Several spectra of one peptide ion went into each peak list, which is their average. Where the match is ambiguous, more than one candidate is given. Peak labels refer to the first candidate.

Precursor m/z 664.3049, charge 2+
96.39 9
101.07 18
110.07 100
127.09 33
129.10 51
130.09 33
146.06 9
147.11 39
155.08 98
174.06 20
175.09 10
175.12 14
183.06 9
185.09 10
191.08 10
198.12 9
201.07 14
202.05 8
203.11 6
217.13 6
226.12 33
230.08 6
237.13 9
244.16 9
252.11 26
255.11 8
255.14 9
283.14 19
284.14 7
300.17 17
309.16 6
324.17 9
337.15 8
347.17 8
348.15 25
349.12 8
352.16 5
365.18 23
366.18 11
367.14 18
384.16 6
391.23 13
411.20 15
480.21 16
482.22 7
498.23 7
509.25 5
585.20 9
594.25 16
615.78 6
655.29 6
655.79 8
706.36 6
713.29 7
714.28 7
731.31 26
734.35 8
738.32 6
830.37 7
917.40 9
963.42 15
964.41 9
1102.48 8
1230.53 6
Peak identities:
- 147.11: y1 +K
- 365.18: y2 +W[+31.9898]
- 480.21: y3 +D
- 594.25: y4 +N
- 731.31: y5 +H
- 830.37: y6 +V
- 917.40: y7 +S
- 1102.48: y9 +GQ
- 1230.53: y11 +GA
- 615.78: y11^2
- 155.08: b2 +PG
- 226.12: b3 +A
- 283.14: b4 +G
- 411.20: b5 +Q
- 498.23: b6 +S
- 734.35: b8 +VH
- 963.42: b10 +ND
- 482.22: b10^2
- 129.10: y1-18
- 130.09: y1-17
- 347.17: y2-18
- 348.15: y2-17
- 713.29: y5-18
- 714.28: y5-17
- 127.09: a2
- 198.12: a3
- 255.14: a4
- 706.36: a8
- 655.29: prec-18^2
- 655.79: prec-17^2
- 230.08: int. ND
- 237.13: int. VH
- 252.11: int. HN
- 324.17: int. SVH
- 367.14: int. HND
- 585.20: int. HNDW[+31.9898]
- 101.07: Imm-Q
- 110.07: Imm-H
- 284.14: b4 13C
- 964.41: b10 13C
Plausible peptides:
1. PGAGQSVHNDW[+31.9898]K, probability 99%
PTMs: dioxidation on W11; Elemental formula: C56H82N18O20; Share of listed intensity explained: 77%; Backbone bonds with an ion: 11 of 11; Stretches of unproven order: none

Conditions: The sample comes from Escherichia coli. The fragments were produced by HCD.